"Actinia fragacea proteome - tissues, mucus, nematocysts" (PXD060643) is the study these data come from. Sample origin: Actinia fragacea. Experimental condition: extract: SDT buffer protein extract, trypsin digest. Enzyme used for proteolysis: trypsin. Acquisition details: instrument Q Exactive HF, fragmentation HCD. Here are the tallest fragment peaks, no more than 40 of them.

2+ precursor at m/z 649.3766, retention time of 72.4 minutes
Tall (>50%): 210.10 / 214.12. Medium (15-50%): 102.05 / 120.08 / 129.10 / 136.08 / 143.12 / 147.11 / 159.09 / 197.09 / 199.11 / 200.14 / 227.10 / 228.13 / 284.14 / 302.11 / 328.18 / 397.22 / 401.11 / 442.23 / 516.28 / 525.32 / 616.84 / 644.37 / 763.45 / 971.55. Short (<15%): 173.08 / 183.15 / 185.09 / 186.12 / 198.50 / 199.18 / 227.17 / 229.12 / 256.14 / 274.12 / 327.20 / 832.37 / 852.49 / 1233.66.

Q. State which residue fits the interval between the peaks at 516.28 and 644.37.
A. Here the gap is 128.09, a match for lysine (K) with its residue mass of 128.09.

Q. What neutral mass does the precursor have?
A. The m/z less the proton mass (1.00728), all multiplied by 2, is 1296.739 Da.

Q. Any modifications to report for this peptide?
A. No, none to report.

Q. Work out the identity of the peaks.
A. 516.28 [y4], 644.37 [y5], 971.55 [y8], 214.12 [b2], 327.20 [b3], 442.23 [b4], 102.05 [y1-H2O], 197.09 [b2-NH3], 186.12 [a2], 328.18 [LDV internal], 397.22 [PWI internal], 525.32 [LKPW internal], 159.09 [Imm-W]

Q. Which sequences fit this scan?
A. VNLDVLKPWIT (0.99)

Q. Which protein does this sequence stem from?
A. Serine/arginine repetitive matrix protein 1 (LOC116302289, A0A6P8IKF5, Actinia tenebrosa), residues 44 to 54.

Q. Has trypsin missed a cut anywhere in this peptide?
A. None.